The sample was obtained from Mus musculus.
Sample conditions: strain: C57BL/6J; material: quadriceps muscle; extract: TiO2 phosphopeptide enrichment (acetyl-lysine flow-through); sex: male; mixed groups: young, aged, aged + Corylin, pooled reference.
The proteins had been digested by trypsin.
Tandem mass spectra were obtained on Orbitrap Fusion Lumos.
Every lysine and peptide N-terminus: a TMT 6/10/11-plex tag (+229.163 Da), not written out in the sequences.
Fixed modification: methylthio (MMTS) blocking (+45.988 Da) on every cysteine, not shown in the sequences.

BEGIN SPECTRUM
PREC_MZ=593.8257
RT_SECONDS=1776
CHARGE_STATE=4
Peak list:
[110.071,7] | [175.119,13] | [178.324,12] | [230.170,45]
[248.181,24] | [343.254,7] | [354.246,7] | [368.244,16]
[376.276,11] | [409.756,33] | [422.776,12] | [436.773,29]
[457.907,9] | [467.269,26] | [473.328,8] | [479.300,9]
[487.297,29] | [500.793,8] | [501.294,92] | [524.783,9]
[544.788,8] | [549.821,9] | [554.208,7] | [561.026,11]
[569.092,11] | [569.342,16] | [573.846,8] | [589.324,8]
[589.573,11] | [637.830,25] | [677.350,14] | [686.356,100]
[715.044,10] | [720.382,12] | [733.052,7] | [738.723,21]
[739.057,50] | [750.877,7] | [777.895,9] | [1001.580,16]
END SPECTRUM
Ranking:
1. LFSLQDLLLLVRCS[Phospho]IQR - fairly confident
Formula: C100[13C]4H180N26[15N]O29PS2; Calculated mass: 2371.2724 Da; Precursor error: +0.6 ppm; Explained intensity: 16%; Bonds covered: 4 of 16; Source protein: Little elongation complex subunit 2 (Ice2, Q3UZ18); Species: Mus musculus; Precursor neutral mass: 2371.274 Da; Residues whose order the peaks leave open: F2-Q5, L7-Q16
Identified fragments: {"230.170": "whole tag", "677.350": "y16+++", "175.119": "y1+", "720.382": "y11++", "589.573": "parent-NH3++++", "777.895": "y12++", "589.324": "parent-H2O++++", "343.254": "b1+"}